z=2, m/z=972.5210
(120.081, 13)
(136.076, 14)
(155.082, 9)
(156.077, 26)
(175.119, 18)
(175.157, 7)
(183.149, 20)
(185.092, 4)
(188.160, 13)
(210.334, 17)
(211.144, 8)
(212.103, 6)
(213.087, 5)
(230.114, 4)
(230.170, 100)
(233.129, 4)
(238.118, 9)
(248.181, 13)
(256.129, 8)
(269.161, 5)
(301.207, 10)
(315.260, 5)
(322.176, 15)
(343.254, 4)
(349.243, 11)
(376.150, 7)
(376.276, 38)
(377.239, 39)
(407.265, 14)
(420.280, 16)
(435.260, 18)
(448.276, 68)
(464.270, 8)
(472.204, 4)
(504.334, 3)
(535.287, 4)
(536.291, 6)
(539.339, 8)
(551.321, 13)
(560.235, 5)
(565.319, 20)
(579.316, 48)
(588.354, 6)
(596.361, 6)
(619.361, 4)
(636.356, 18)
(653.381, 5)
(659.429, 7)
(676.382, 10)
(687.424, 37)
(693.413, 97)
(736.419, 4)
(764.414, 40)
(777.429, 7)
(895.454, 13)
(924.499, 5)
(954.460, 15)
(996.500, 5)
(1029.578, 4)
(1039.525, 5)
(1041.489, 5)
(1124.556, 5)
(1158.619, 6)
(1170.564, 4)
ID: [TMT6plex]-FAMPYDSPIPGYK[TMT6plex]
Confidence in the match: secure
Modified residues: a TMT 6/10/11-plex tag on the N-terminus and a TMT 6/10/11-plex tag on K13
Monoisotopic mass: 1943.0269 Da
Observed mass: 1943.027 Da
Specificity: one end was not made by the enzyme
Identified fragments:
  230.170 intact tag
  693.413 y4
  448.276 b2
  579.316 b3
  377.239 b1
  376.276 y1
  183.149 internal PI-CO
  420.280 a2
  954.460 b6
  136.076 immonium Y
  551.321 a3
  120.081 immonium F
  349.243 a1
  155.082 internal PG
  211.144 internal PI
  539.339 y2
  376.150 internal PYD
  596.361 y3
  1041.489 b7
  560.235 internal PYDSP
  185.092 internal SP

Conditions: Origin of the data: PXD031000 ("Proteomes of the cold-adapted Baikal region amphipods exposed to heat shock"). Recorded for this sample: organism: Eulimnogammarus verrucosus; material: whole body; mixed conditions: heat shock (24.6 °C, 24 h), control 6 °C before and after exposition, pooled reference. Digestion of the proteins employed trypsin. Measured on Q Exactive. The software merged each recognised isotope cluster into one peak at charge 1.